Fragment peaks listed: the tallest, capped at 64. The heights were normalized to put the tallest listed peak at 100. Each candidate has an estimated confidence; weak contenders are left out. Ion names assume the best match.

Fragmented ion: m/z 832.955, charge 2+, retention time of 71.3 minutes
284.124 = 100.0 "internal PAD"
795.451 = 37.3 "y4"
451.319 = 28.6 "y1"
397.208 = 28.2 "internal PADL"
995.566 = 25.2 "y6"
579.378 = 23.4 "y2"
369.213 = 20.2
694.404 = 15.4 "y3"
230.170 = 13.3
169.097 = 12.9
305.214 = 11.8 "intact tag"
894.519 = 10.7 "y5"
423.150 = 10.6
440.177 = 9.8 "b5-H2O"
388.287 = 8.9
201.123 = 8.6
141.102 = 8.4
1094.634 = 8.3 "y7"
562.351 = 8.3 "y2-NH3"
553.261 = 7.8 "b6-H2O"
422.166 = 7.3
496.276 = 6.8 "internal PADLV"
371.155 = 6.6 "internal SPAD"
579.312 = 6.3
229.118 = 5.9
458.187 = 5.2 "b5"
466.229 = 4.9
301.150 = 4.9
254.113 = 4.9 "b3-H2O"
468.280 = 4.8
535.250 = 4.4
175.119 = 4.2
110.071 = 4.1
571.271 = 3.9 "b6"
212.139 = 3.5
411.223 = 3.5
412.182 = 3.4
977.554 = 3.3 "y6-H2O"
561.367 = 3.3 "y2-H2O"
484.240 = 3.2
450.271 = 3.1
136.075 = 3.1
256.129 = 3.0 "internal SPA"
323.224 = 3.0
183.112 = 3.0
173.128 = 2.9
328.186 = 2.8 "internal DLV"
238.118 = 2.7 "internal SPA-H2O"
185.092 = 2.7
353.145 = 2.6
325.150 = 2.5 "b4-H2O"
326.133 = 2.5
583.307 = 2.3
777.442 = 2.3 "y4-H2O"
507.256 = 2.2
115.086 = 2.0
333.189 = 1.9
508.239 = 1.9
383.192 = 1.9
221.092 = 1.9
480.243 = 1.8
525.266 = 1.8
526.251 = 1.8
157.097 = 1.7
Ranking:
1) SSPADLVTVTDQK[+304.2071] - 0.99
Modifications: a TMTpro tag on K13
Chemical formula: C65[13C]7H122N16[15N]2O26
Monoisotopic mass: 1663.8953 Da
Intensity explained: 66%
Bonds covered: 8 of 12
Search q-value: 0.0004
Taxon: Mus musculus
Measured neutral mass: 1663.895 Da
Order not shown by the fragments: S1-D5

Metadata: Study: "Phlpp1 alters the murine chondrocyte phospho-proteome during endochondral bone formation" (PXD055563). The biological material was derived from Mus musculus. Recorded for this sample: material: chondrocytes; extract: total protein (unenriched); fraction: 05. The protease here was trypsin. Measured on Orbitrap Fusion Lumos.